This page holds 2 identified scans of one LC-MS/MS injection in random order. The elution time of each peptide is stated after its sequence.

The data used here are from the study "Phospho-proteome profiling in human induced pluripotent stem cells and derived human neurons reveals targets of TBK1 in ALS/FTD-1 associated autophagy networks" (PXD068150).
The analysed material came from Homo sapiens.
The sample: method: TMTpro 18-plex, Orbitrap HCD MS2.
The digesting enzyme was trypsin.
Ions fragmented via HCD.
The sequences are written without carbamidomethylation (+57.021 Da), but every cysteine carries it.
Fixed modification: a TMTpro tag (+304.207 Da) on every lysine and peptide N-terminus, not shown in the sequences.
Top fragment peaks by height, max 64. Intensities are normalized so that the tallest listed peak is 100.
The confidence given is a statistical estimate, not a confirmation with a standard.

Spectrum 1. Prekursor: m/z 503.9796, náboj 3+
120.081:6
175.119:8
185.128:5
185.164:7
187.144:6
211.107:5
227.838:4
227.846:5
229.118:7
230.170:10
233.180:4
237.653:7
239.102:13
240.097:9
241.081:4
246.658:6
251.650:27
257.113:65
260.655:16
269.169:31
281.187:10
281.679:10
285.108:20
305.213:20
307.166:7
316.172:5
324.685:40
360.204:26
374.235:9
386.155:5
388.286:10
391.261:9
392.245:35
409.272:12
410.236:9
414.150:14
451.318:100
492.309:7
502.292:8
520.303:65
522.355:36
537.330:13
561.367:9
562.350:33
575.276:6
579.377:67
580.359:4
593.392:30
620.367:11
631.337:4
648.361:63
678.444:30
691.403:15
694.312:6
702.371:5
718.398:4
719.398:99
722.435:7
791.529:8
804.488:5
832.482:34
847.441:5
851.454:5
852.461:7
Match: SQQALVQK, confident, 99%
Peak assignments:
185.128  internal AL
281.679  y2-NH3++
305.213  cleaved tag
392.245  b1+
451.318  y1+
492.309  a2+
502.292  b2-H2O+
520.303  b2+
561.367  y2-H2O+
562.350  y2-NH3+
579.377  y2+
620.367  a3+
631.337  b3-NH3+
648.361  b3+
678.444  y3+
691.403  a4+
702.371  b4-NH3+
719.398  b4+
791.529  y4+
804.488  a5+
832.482  b5+
Recorded at 111.1 min

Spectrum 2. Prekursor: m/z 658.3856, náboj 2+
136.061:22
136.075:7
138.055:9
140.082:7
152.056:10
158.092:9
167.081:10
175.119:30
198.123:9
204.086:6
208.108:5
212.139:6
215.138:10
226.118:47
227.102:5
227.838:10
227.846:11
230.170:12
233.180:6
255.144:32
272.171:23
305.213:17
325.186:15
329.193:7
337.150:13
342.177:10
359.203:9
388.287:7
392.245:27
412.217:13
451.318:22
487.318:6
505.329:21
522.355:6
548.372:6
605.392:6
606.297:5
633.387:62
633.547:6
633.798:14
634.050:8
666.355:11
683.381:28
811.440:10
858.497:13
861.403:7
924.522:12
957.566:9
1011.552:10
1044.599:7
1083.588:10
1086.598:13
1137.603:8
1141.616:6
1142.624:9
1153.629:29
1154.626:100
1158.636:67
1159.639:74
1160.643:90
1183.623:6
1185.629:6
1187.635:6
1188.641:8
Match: SIQPQVSPR, confident, 99%
Peak assignments:
158.092  y1-NH3+
175.119  y1+
255.144  y2-NH3+
272.171  y2+
305.213  cleaved tag
325.186  internal PQV
342.177  y3-NH3+
359.203  y3+
392.245  b1+
412.217  internal PQVS
487.318  b2-H2O+
505.329  b2+
605.392  a3+
633.387  b3+
666.355  y6-NH3+
683.381  y6+
811.440  y7+
858.497  b5+
924.522  y8+
957.566  b6+
1044.599  b7+
Recorded at 102.5 min